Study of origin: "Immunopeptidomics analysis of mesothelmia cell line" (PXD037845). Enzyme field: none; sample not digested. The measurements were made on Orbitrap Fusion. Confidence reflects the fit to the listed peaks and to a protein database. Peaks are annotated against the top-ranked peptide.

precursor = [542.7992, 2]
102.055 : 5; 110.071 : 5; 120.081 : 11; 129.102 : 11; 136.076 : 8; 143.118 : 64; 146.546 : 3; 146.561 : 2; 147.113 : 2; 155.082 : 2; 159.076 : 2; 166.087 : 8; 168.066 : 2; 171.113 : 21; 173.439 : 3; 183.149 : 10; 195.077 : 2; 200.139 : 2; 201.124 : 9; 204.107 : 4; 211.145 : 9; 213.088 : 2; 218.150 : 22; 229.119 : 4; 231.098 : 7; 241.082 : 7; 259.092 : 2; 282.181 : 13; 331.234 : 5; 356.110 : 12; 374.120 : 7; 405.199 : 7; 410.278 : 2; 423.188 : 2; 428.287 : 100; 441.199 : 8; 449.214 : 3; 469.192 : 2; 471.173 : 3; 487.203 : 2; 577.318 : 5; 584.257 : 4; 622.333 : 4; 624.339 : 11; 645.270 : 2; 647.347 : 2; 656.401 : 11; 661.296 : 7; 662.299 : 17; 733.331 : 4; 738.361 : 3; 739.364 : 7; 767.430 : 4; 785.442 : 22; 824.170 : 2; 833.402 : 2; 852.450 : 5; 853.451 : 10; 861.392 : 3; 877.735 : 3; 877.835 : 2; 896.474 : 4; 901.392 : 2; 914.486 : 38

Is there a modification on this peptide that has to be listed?
Nope.

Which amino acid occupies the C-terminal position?
K, that is, lysine.

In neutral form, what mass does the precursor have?
It is 1083.584 Da, since (m/z − 1.00728) × 2 gives that value.

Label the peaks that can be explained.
{"y1 +K": 147.11, "y2 +A": 218.15, "y3 +I": 331.23, "y4 +P": 428.29, "y6 +DI": 656.40, "y7 +E": 785.44, "y8 +E": 914.49, "b2 +AV": 171.11, "y1-H2O": 129.10, "y2-H2O": 200.14, "y2-NH3": 201.12, "y4-H2O": 410.28, "y7-H2O": 767.43, "y8-H2O": 896.47, "a2": 143.12, "int IP-CO": 183.15, "int IP": 211.15, "int VE": 229.12, "int EE-CO": 231.10, "int EE-H2O": 241.08, "int EE": 259.09, "int PIA": 282.18, "int EED-H2O": 356.11, "int EED": 374.12, "int EEDI": 487.20, "imm(E)": 102.06}

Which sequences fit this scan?
AVEEDIPIAK
Reliability: near certain

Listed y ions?
y1, y2, y3, y4, y6, y7 and y8.

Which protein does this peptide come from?
Large ribosomal subunit protein bL12m (MRPL12, P52815), residues 116 to 125.

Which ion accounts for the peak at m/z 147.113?
The ion y1 gives the peak at m/z 147.113; it corresponds to the last residue (K), charge 1+.

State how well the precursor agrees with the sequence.
That is an error of +2.4 ppm, since the calculated m/z is 542.7979.